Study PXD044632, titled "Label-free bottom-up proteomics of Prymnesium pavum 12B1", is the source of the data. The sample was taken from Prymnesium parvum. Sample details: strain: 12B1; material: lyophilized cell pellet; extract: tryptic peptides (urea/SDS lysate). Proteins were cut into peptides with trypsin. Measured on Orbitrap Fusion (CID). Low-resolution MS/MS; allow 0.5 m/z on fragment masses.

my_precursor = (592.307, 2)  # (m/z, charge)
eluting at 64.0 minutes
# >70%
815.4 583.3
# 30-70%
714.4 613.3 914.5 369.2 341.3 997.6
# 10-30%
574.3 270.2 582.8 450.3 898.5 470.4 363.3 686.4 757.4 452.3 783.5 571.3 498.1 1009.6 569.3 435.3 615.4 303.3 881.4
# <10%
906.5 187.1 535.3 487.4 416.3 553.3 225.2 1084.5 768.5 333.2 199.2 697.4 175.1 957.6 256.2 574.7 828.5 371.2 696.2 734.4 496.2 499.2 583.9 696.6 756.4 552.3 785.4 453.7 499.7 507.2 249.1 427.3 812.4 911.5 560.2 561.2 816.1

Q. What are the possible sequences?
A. LGVVTTYSGMR, probability 0.99

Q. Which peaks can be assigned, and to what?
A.
175.1	y1
270.2	b3
341.3	a4
363.3	y3
369.2	b4
450.3	y4
452.3	b5-H2O
470.4	b5
553.3	b6-H2O
571.3	b6
583.3	p-H2O++
613.3	y5
714.4	y6
734.4	b7
815.4	y7
914.5	y8
1009.6	b10

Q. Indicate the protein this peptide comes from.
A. Uncharacterized protein (AB1Y20_013992, A0AB34IHB8), residues 125 to 135.

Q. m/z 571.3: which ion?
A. You are looking at b6 at m/z 571.3, which corresponds to the first 6 residues (LGVVTT), charge 1+.